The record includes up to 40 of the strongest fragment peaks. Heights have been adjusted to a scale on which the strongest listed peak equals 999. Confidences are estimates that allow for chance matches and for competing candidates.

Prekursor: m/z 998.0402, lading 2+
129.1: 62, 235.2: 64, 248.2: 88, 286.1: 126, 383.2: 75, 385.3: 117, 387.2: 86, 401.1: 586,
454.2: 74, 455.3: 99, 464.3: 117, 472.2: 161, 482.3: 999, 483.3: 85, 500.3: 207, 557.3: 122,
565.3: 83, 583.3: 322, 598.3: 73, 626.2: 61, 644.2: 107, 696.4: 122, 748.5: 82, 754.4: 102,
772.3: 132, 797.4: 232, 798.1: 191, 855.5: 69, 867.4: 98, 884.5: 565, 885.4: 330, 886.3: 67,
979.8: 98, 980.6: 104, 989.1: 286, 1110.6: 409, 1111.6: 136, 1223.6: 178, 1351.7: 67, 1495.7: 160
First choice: DGLDVGSQLLLSTLTPHTK
Probability: 0.99
Close rivals: -
Modifications: none | Chemical formula: C87H147N23O30 | Monoisotopic mass: 1994.0684 Da | Precursor mass error: -1.3 ppm | Bond coverage: 14 of 18 | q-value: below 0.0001 | Order taken from the database: D1-L3, T18-K19
Peak annotations:
  482.3 y4
  401.1 b4
  884.5 y8
  1110.6 y10
  583.3 y5
  989.1 precursor-H2O(2+)
  797.4 y7
  500.3 b5
  798.1 y15(2+)
  1223.6 y11
  472.2 a5
  1495.7 y14 or b15-H2O
  1111.6 b11
  772.3 b8
  286.1 b3
  557.3 b6
  696.4 y6
  385.3 y3
  464.3 y4-H2O
  644.2 b7
  980.6 b10-H2O or y9-NH3
  754.4 b8-H2O
  867.4 b9-H2O
  248.2 y2
  483.3 y4 13C
  565.3 y5-H2O
  748.5 y14(2+)
  383.2 b4-H2O
  855.5 y16(2+)
  1351.7 y12
  129.1 y1-H2O
  626.2 b7-H2O

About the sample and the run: Sample origin: Salmonella phage SPN3US. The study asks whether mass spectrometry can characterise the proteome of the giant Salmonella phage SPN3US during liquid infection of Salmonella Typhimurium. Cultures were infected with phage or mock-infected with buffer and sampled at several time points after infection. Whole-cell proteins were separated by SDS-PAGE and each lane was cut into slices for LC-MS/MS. The sample: material: cells; medium: M9CA medium with glucose. enzyme=trypsin. The spectra were recorded on Orbitrap Fusion Lumos. Expect fragment mass errors of up to 0.5 m/z.